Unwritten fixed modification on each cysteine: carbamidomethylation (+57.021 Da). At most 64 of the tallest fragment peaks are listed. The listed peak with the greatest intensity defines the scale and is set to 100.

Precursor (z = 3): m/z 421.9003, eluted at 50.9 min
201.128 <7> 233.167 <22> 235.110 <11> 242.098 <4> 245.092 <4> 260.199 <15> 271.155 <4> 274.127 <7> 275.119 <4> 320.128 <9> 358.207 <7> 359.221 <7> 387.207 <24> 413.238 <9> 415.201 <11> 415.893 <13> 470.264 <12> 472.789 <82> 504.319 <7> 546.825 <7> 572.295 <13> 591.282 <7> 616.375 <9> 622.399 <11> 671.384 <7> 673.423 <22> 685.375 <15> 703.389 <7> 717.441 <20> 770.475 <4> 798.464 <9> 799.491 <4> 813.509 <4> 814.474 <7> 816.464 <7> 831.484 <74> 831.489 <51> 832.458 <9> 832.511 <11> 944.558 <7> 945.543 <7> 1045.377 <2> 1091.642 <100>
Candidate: GDFINGRPFLK, 99%
Modifications: none
Monoisotopic mass: 1262.6772 Da
Precursor error: +1.5 ppm
Bonds covered: 6 of 10
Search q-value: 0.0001
Residues the ladder does not order: G1-D2, G6-R7, P8-F9, L10-K11
Fragment ions:
- y2 +LK, 260.199
- y4 +PF, 504.319
- y6 +GR, 717.441
- y6(2+), 359.221
- y7 +N, 831.484
- y8 +I, 944.558
- y8(2+), 472.789
- y9 +F, 1091.642
- b3 +GDF, 320.128
- b4-H2O, 415.201
- precursor-H2O(3+), 415.893

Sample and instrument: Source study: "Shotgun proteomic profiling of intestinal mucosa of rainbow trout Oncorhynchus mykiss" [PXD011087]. The material is from Oncorhynchus mykiss. Recorded for this sample: material: posterior intestinal mucosa; treatment: mock exposure (sterile tryptic soya broth); time: 3 days post exposure; extract: FASP tryptic digest. Digestion protease: trypsin. MS/MS acquired on TripleTOF 5600.